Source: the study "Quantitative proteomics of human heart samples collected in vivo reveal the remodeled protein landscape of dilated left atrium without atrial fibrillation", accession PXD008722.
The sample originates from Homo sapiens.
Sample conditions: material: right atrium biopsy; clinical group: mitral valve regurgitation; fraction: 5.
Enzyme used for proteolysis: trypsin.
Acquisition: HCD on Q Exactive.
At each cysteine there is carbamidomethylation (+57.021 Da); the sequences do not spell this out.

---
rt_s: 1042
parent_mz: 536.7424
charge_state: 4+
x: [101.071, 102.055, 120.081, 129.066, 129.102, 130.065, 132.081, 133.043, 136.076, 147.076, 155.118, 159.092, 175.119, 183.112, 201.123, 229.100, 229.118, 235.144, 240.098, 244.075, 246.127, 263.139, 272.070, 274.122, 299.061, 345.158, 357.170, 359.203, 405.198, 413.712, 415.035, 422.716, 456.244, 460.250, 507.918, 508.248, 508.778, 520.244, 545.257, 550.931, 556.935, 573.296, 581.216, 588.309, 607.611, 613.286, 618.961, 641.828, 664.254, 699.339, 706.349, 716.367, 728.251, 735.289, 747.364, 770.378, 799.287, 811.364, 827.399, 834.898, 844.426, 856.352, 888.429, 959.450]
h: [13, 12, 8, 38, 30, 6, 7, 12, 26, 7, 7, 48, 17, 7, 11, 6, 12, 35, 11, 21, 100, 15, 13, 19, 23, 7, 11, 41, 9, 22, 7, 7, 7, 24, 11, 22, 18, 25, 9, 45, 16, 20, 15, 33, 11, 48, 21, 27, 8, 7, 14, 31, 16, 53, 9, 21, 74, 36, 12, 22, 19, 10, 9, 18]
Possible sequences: {"ECWEQEHEEREAEKVR": "99%"}
Monoisotopic mass: 2142.9389 Da
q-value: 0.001
From protein: Troponin I, slow skeletal muscle (TNNI1, P19237)
Organism: Homo sapiens
Precursor neutral mass: 2142.940 Da
Order not shown by the fragments: E1-C2, E9-V15
Marked peaks: 101.071 -> immonium Q | 102.055 -> a1 | 133.043 -> immonium C(cam) | 159.092 -> immonium W | 175.119 -> y1 | 272.070 -> b2-H2O | 508.778 -> y8++ | 556.935 -> y13+++ | 573.296 -> y9++ | 618.961 -> y14+++ | 641.828 -> y10++ | 706.349 -> y11++ | 770.378 -> y12++ | 834.898 -> y13++
Looks chimeric with: CIAM(ox)CMDR/2 at m/z 536.71, with 274.122 -> b2 | 345.158 -> b3 | 581.216 -> y4 | 728.251 -> y5 | 799.287 -> y6